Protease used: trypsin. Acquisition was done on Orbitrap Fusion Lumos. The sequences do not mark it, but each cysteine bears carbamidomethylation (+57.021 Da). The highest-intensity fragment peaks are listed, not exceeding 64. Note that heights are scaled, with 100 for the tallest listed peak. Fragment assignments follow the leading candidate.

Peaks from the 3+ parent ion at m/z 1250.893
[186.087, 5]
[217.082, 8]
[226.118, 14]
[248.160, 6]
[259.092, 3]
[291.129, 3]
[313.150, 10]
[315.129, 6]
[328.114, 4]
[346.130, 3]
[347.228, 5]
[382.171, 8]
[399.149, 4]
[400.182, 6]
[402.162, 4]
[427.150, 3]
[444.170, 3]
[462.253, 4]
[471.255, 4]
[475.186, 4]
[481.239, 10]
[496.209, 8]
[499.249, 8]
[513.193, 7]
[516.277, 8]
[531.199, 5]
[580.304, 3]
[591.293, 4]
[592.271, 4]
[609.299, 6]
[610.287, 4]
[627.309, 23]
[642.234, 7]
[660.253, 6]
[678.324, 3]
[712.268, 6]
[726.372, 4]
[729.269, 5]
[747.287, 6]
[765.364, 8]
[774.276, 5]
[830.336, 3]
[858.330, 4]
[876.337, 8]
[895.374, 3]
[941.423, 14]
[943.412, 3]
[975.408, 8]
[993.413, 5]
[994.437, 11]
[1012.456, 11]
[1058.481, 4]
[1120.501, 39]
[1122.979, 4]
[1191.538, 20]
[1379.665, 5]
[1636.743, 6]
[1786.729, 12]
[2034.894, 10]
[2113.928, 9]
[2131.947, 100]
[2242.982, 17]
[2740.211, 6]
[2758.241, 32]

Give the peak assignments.
2131.947 (y20) | 1120.501 (y10) | 2758.241 (y26) | 627.309 (int(PQSSVQ)) | 1191.538 (y11) | 2242.982 (y21-NH3) | 226.118 (int(PQ)) | 2034.894 (y19) | 313.150 (int(PQS)) | 2113.928 (y20-H2O) | 499.249 (int(PQSSV)) | 975.408 (b9-H2O) | 765.364 (y7) | 876.337 (b8-H2O) | 217.082 (b2) | 642.234 (b6-H2O) | 513.193 (b5-H2O) | 400.182 (int(PQSS)) | 248.160 (y2) | 747.287 (b7) | 2740.211 (y26-H2O) | 660.253 (b6) | 315.129 (int(EGQ)) | 1636.743 (y15) | 186.087 (int(GQ)) | 729.269 (b7-H2O) | 993.413 (b9) | 347.228 (y3) | 531.199 (b5) | 462.253 (y4) | 402.162 (b4) | 399.149 (int(PEGD)) | 591.293 (y5) | 259.092 (int(EE)) | 678.324 (y6) | 444.170 (int(EGQE))

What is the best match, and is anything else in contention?
SEGQEESFVPQSSVQPPEGDSETKAPEESSEDVTK
P(correct): 99%

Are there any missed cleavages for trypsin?
No cut occurred after K24, so the count is 1.

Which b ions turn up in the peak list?
b2, b4, b5, b6, b7 and b9.